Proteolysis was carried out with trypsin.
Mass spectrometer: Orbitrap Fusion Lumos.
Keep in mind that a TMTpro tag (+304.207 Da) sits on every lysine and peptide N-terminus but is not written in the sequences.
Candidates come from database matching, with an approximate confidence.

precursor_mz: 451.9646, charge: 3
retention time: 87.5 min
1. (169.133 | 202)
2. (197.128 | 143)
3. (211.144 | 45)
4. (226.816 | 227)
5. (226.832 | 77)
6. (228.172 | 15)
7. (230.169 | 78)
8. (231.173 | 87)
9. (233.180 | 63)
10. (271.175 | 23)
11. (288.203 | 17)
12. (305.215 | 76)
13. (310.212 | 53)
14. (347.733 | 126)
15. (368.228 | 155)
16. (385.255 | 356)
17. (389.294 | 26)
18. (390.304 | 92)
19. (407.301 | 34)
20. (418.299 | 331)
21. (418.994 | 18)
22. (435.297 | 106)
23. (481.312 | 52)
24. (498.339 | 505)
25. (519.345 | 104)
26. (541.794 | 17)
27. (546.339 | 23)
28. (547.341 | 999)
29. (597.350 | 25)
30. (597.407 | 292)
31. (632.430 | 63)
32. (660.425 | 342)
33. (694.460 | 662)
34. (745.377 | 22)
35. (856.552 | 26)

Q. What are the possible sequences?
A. IEIPVLPLR
Probability: 99%

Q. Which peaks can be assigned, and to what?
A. 288.203 = y2+; 385.255 = y3+; 498.339 = y4+; 597.407 = y5+; 694.460 = y6+; 347.733 = y6++; 418.299 = b1+; 547.341 = b2+; 660.425 = b3+; 856.552 = b5+; 271.175 = y2-NH3+; 368.228 = y3-NH3+; 481.312 = y4-NH3+; 390.304 = a1+; 519.345 = a2+; 632.430 = a3+; 169.133 = internal PV-CO; 197.128 = internal PV; 211.144 = internal IP; 310.212 = internal IPV; 305.215 = intact tag